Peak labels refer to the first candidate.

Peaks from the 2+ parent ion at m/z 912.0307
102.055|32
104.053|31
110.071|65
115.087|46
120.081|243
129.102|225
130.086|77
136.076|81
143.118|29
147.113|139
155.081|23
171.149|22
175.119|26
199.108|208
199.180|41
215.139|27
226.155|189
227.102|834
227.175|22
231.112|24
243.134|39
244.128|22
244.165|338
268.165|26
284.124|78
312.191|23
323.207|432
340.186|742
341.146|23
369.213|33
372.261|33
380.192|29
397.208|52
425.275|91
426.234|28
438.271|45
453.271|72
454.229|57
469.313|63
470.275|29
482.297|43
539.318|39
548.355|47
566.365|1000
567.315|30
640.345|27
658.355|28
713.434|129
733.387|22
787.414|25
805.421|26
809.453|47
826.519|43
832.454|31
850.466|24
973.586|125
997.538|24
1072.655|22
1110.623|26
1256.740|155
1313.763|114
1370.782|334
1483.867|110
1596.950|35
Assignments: y1 (147.113), y2 (244.165), y3 (372.261), y4 (469.313), y5 (566.365), y6 (713.434), y7 (826.519), y8 (973.586), y9 (1072.655), y11 (1256.740), y12 (1313.763), y13 (1370.782), y14 (1483.867), y15 (1596.950), b2 (227.102), b3 (340.186), b4 (453.271), b6 (567.315), b9 (850.466), b10 (997.538), b11 (1110.623), y1-H2O (129.102), y1-NH3 (130.086), y2-H2O (226.155), b8-H2O (733.387), b9-H2O (832.454), a2 (199.108), a3 (312.191), a4 (425.275), a6 (539.318), int GP (155.081), int LL-CO (199.180), int EL-CO (215.139), int LL (227.175), int EL (243.134), int PPK (323.207), int FPPK (470.275), Imm-E (102.055), Imm-F (120.081)
Rank 1: PELLGGPSVFLFPPKPK (about even, 50%) or PELLGGPSVFIFPPKPK (about even, 50%)
Observed mass: 1822.047 Da

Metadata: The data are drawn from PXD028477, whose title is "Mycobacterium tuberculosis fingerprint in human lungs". Species listed for the study: Homo sapiens and Mycobacterium tuberculosis H37Rv. Experimental condition: material: exhaled breath condensate; extract: total protein, trypsin digest. Cleaved with trypsin. The instrument was Q Exactive HF-X.